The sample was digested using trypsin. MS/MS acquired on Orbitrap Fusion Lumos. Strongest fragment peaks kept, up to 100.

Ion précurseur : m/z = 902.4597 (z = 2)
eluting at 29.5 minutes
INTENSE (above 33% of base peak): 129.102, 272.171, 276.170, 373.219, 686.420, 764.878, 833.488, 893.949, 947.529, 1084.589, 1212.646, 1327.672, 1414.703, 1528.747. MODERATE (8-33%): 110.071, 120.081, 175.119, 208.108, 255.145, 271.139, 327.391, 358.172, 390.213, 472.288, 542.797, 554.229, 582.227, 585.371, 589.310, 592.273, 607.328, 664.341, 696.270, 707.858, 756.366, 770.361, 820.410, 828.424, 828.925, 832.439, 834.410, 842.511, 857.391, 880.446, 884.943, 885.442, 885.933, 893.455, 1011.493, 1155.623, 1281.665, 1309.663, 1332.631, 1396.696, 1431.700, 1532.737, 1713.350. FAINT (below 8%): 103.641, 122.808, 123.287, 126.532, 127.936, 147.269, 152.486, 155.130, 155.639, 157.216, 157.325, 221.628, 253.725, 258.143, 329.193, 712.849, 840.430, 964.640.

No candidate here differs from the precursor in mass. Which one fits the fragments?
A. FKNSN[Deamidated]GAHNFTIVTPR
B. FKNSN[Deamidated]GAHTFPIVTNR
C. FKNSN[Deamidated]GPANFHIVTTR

FKNSN[Deamidated]GAHNFTIVTPR, choice A. Looking at matched b and y ions, we get 26 for A, 17 for B and 13 for C.

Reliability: 0.99
Assignments: 110.071 = Imm-H | 120.081 = Imm-F | 175.119 = y_1 | 255.145 = y_2-NH3 | 272.171 = y_2 | 276.170 = b_2 | 373.219 = y_3 | 390.213 = b_3 | 472.288 = y_4 | 542.797 = y_9++ | 585.371 = y_5 | 592.273 = b_5 | 664.341 = y_12++ | 686.420 = y_6 | 707.858 = y_13++ | 756.366 = y_14-NH3++ | 764.878 = y_14++ | 820.410 = y_15-NH3++ | 828.925 = y_15++ | 833.488 = y_7 | 857.391 = b_8 | 893.455 = precursor-H2O++ | 893.949 = precursor-NH3++ | 947.529 = y_8 | 1084.589 = y_9 | 1155.623 = y_10 | 1212.646 = y_11 | 1309.663 = y_12-H2O | 1327.672 = y_12 | 1332.631 = b_12 | 1396.696 = y_13-H2O | 1414.703 = y_13 | 1431.700 = b_13 | 1528.747 = y_14 | 1532.737 = b_14